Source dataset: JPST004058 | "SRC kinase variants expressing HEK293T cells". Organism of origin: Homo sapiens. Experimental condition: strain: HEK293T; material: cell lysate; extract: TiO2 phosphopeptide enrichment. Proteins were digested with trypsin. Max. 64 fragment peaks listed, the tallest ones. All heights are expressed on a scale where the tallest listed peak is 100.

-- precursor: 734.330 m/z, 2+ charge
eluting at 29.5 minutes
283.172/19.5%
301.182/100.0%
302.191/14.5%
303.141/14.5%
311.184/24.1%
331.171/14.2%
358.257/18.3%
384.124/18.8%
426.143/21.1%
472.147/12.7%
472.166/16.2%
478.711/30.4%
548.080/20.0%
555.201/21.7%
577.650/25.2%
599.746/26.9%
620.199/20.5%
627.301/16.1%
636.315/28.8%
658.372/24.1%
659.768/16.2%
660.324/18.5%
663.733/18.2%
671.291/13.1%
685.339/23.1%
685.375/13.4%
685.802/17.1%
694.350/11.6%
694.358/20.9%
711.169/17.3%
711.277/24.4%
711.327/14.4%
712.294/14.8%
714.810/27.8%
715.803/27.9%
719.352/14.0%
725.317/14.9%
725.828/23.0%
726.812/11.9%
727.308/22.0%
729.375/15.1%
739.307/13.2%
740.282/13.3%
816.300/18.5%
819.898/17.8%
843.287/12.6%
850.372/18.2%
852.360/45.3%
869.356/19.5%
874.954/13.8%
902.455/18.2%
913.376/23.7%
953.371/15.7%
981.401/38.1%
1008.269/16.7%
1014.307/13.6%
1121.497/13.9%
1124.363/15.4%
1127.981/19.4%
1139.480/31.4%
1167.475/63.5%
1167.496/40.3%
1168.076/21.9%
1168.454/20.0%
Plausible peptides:
#1 [Gln->pyro-Glu]-QRDY[Phospho]ILEGEPGK 0.90
Mods: cyclisation to pyroglutamate on the N-terminus and phosphorylation on Y4 | Calculated mass: 1466.6443 Da | Bonds covered: 4 of 11
Marked peaks: {"301.182": "y(3)", "729.375": "y(7)", "852.360": "b(6)", "981.401": "b(7)", "1167.475": "b(9)", "283.172": "y(3)-H2O", "685.339": "parent-H3PO4^2", "725.317": "parent-H2O^2", "472.147": "int. DY[Phospho]I"}